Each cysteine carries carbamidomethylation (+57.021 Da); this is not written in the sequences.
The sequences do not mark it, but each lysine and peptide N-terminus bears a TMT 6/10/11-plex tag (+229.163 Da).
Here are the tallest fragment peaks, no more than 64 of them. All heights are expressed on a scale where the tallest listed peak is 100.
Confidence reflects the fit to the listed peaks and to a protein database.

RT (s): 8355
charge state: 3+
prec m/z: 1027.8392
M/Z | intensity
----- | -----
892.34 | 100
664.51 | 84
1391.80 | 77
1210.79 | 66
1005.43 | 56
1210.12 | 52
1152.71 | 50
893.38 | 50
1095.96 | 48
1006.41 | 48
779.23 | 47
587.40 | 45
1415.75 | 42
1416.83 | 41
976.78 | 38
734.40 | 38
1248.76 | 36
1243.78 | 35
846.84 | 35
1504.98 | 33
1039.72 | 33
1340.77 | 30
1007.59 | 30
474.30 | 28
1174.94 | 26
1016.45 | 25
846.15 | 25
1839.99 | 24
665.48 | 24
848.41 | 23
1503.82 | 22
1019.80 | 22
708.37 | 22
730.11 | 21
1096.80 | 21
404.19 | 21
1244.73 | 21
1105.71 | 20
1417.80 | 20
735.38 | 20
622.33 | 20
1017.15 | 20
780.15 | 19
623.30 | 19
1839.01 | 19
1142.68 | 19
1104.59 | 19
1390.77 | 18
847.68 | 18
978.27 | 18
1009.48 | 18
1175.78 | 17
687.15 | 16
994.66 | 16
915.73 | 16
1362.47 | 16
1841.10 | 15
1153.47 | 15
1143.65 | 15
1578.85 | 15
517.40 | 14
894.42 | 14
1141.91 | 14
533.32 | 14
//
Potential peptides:
- MLIFGGQGANGDLYGDTHILDMETQR (prob. 0.99)
Theoretical neutral mass: 3080.4898 Da; Precursor mass error: +1.9 ppm; Cleavages seen: 18 of 25; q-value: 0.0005; Protein: Serine/threonine-protein phosphatase (PAPYR_4344, A0ABQ8UK64); Residues: 283-308; Species: Paratrimastix pyriformis; Measured neutral mass: 3080.496 Da; Order not shown by the fragments: M1-L2, N10-D12, G15-D16, T24-R26
Fragment annotation: 404.19 -> y3, 474.30 -> b2, 517.40 -> b8 2+, 533.32 -> y4, 587.40 -> b3, 622.33 -> y10 2+ or y16 3+, 664.51 -> y5, 665.48 -> y5 iso1, 708.37 -> y12 2+, 734.40 -> b4, 735.38 -> b4 iso1, 779.23 -> y6, 780.15 -> y6 iso1, 846.84 -> y14 2+, 848.41 -> b6, 892.34 -> y7, 893.38 -> y7 iso1, 976.78 -> b7, 1005.43 -> y8, 1095.96 -> b19 2+, 1104.59 -> b9, 1142.68 -> y9, 1143.65 -> y9 iso1, 1174.94 -> y22 2+, 1243.78 -> y10, 1244.73 -> y10 iso1, 1390.77 -> b12, 1415.75 -> y12, 1416.83 -> y12 iso1, 1503.82 -> b13, 1578.85 -> y13, 1839.01 -> b16, 1839.99 -> b16 iso1

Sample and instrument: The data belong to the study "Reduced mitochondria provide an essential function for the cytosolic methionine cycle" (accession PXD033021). The specimen is from Paratrimastix pyriformis. The sample: material: cells; tmt channels: differential centrifugation subcellular fractions (LOPIT). Peptides were produced with trypsin as the protease. The instrument was Orbitrap Fusion, and the fragmentation method was CID. MS2 resolution: low (0.5 m/z tolerance).